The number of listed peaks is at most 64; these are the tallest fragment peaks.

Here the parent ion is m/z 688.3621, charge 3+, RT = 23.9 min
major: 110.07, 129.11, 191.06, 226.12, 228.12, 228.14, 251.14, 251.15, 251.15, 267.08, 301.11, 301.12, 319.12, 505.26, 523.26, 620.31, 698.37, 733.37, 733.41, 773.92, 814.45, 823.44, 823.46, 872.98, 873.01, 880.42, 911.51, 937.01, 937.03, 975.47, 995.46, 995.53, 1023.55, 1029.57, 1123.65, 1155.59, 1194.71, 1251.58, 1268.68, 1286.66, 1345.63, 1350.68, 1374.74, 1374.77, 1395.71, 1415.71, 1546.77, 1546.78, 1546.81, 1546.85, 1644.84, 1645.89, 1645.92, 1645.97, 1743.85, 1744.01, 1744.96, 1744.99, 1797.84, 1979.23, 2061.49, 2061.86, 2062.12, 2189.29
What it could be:
* LHGGSAPLPQDRGFLVVQGD	0.90
Modified residues: none; Elemental formula: C91H143N27O28; Matched intensity: 37%; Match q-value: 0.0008; Source protein: Sortilin-related receptor (SORL1, Q92673); Residues: 35-54; Organism: Homo sapiens; Observed mass: 2062.064 Da; Order not fixed by the main ion series: L1-H2, G3-A6, P9-G13, F14-L15, G19-D20
Matched peaks: b16 (1645.89), b16 2+ (823.44), b2 (251.15), b15 (1546.81), b15 2+ (773.92), y3-H2O (301.12), y3 (319.12), b7 (620.31), b14-H2O (1415.71), b13 (1286.66), b6-H2O (505.26), b18 2+ (937.01), b17 (1744.96), b8 (733.41), b6 (523.26), y2 (191.06), imm. H (110.07), b17 2+ (872.98), b16-H2O 2+ (814.45)

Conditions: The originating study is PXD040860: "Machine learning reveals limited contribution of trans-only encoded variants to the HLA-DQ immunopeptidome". The biological material was derived from Homo sapiens. The sample: run type: fraction series; strain: IHW09043; material: HLA-homozygous B lymphoblastoid cells; medium: RPMI with 15% fetal bovine serum and sodium pyruvate; extract: HLA-DQ-bound peptides (SPVL3 antibody affinity eluate); fraction: RP-HPLC fraction 22. The spectra come from peptides that were not subjected to protease digestion. Measured on TripleTOF 5600.